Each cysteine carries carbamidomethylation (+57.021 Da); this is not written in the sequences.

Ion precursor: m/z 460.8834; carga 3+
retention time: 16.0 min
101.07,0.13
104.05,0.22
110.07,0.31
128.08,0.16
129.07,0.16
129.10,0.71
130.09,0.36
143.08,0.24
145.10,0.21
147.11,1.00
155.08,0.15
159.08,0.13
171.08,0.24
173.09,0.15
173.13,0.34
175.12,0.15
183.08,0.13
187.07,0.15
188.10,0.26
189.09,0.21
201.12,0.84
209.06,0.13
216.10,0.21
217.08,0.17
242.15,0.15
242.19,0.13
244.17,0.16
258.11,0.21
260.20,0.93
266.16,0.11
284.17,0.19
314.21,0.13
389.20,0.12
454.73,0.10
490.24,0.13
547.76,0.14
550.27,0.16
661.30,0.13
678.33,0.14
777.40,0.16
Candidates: {"NTADAMVQHEHK": "high, 99%"}
Modifications: none | Formula: C56H89N19O20S | Calculated mass: 1379.6252 Da | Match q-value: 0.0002 | Protein match: ATPase family AAA domain-containing protein 3 (atad-3, Q20748) | Organism: Caenorhabditis elegans | Observed mass: 1379.628 Da
Interpreted peaks:
m/z 147.11: y1
m/z 284.17: y2
m/z 550.27: y4
m/z 678.33: y5
m/z 777.40: y6
m/z 389.20: y6^2
m/z 454.73: y7^2
m/z 490.24: y8^2
m/z 547.76: y9^2
m/z 216.10: b2
m/z 129.10: y1-H2O
m/z 130.09: y1-NH3
m/z 266.16: y2-H2O
m/z 661.30: y5-NH3
m/z 188.10: a2
m/z 258.11: internal ADA
m/z 101.07: immonium Q
m/z 104.05: immonium M
m/z 110.07: immonium H

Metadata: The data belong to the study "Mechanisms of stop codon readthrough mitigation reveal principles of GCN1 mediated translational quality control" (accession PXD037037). Organisms in this study: Caenorhabditis elegans and Homo sapiens. The proteins underwent trypsin digestion. Spectra were recorded on Q Exactive HF using HCD fragmentation.